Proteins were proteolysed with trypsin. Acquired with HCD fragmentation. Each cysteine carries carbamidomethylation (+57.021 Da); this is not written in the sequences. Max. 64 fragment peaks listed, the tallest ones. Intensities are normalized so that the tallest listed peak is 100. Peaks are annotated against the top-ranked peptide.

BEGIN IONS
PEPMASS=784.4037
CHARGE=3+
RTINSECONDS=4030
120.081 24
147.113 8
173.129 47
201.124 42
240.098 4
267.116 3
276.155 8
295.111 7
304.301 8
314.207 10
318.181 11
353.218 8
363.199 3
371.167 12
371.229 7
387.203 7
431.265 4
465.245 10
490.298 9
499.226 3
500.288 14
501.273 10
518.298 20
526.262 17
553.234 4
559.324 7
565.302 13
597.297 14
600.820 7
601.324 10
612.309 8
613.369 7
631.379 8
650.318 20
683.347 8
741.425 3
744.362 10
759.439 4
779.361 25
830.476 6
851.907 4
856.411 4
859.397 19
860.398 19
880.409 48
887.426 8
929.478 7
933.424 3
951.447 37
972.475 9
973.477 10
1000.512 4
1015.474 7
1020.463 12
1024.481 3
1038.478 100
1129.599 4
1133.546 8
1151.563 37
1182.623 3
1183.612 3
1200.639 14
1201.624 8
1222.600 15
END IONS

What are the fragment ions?
mz,ion
120.081,imm. F
147.113,y1
173.129,a2
201.124,b2
276.155,y2
314.207,b3
318.181,internal-IGF
353.218,b4-H2O
371.167,internal-QAGN
371.229,b4
431.265,internal-IIGF
500.288,b5-H2O
518.298,b5
613.369,b6-H2O
631.379,b6
650.318,y5
741.425,b7-H2O
759.439,b7
779.361,y6
830.476,b8
851.907,y16-H2O(2+)
880.409,y7
951.447,y8
1020.463,y9-H2O
1038.478,y9
1129.599,b11
1133.546,y10-H2O
1151.563,y10
1182.623,b12-H2O
1183.612,b12-NH3
1200.639,b12
1222.600,y11

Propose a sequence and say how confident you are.
SIIGFLQAGNQALSATECTLEK, probability 99%

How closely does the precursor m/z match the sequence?
Against the calculated m/z of 784.4019, the error is +2.3 ppm.

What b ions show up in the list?
b2, b3, b4, b5, b6, b7, b8, b11 and b12.

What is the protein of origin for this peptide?
DNA polymerase kappa (POLK, Q9UBT6), residues 528 to 549.

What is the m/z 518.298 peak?
The ion b5 gives the peak at m/z 518.298; it corresponds to the first 5 residues (SIIGF), charge 1+.